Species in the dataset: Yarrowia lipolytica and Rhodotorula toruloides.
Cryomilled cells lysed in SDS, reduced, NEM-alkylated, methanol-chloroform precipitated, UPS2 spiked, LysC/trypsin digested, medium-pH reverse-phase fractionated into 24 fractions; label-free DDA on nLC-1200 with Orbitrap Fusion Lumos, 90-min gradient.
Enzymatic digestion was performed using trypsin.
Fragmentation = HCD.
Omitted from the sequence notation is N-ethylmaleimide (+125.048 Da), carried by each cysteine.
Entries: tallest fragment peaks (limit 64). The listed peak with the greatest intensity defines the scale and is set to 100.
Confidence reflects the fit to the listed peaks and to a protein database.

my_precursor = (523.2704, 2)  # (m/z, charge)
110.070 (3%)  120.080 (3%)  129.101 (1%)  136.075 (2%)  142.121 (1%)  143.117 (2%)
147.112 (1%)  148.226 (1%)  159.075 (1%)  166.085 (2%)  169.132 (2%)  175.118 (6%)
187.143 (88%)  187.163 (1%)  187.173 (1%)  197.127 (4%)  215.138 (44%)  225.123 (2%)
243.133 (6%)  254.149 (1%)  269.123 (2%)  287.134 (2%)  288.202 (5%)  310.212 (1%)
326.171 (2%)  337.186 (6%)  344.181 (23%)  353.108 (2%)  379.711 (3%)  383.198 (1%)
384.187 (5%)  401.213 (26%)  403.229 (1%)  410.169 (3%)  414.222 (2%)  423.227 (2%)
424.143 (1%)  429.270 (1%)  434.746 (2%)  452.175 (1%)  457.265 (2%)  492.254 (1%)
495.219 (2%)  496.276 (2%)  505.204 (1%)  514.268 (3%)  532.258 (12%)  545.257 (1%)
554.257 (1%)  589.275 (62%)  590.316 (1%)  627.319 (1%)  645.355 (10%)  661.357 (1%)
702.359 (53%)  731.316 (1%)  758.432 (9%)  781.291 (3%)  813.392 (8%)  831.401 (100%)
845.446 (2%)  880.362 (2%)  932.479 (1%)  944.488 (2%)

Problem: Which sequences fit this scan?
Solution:
  TLELGMPER (confident)

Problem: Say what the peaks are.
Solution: 831.401 (y7) | 187.143 (a2) | 589.275 (y5) | 702.359 (y6) | 215.138 (b2) | 401.213 (y3) | 344.181 (b3) | 532.258 (y4) | 813.392 (y7-18) | 175.118 (y1) | 243.133 (internal LE) | 384.187 (y3-17) | 197.127 (b2-18) | 514.268 (precursor-18(2+)) | 457.265 (b4) | 326.171 (b3-18) | 287.134 (y2-17) | 944.488 (y8) | 225.123 (internal LE-18) | 496.276 (b5-18) | 429.270 (a4) | 627.319 (b6-18)

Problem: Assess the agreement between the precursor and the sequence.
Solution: Calculation gives m/z 523.2710, hence an error of -1.1 ppm.

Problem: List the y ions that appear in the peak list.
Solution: y1, y3, y4, y5, y6, y7 and y8.

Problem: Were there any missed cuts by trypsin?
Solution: None present.